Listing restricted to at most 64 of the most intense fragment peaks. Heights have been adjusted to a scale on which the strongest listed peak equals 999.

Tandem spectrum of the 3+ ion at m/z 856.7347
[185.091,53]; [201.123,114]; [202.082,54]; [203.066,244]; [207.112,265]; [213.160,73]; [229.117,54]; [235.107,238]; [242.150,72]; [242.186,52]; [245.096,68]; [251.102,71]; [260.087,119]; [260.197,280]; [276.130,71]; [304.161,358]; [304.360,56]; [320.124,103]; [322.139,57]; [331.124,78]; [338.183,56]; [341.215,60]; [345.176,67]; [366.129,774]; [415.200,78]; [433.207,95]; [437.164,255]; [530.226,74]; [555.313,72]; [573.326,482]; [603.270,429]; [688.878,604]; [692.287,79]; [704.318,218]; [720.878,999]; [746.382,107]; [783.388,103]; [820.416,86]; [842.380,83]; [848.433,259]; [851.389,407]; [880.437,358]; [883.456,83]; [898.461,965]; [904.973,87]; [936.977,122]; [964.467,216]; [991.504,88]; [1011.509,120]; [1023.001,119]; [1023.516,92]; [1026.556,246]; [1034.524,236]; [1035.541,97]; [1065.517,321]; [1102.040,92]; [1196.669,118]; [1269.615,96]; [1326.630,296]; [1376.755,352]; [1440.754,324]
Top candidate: SDYASGDLGFDPM[Oxidation]GLKPNNPSELK - near certain, 99%
Modifications: oxidation on M13; Molecular formula: C111H170N28O40S; Share of listed intensity explained: 65%; Bonds covered: 12 of 23; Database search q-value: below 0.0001; Protein: Uncharacterized protein (PANT1444_LOCUS16800, A0A7S0F3J5); Position in protein: 160-183; Organism: Phaeocystis antarctica; Neutral mass: 2567.182 Da; Order not fixed by the main ion series: S1-D2, G6-D7, G9-D11, P12-M13, G14-L15, P17-N19, P20-E22, L23-K24
Annotation:
m/z 720.88: y13^2+
m/z 898.46: y8
m/z 366.13: b3
m/z 688.88: y13-64^2+
m/z 573.33: y5
m/z 880.44: y16^2+
m/z 1376.76: y13-64
m/z 1440.75: y13
m/z 260.20: y2
m/z 207.11: YA-28 internal
m/z 848.43: y16-64^2+
m/z 437.16: b4
m/z 1026.56: y9
m/z 203.07: b2
m/z 235.11: YA internal
m/z 936.98: y17^2+
m/z 1023.00: y19^2+
m/z 260.09: SGD internal
m/z 1196.67: y11
m/z 201.12: DL-28 internal
m/z 320.12: GFD internal
m/z 433.21: DLGF internal
m/z 1102.04: y21^2+
m/z 331.12: ASGD internal
m/z 415.20: PM[Oxidation]GL internal
m/z 555.31: y5-18
m/z 245.10: PM[Oxidation] internal
m/z 322.14: YAS internal
m/z 229.12: DL internal
m/z 185.09: PS internal
m/z 242.19: y2-18

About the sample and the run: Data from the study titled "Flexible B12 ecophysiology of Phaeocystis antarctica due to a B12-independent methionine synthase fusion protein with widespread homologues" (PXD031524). The sample was taken from Phaeocystis antarctica. The sample was digested using trypsin. Note that the instrument was Q Exactive.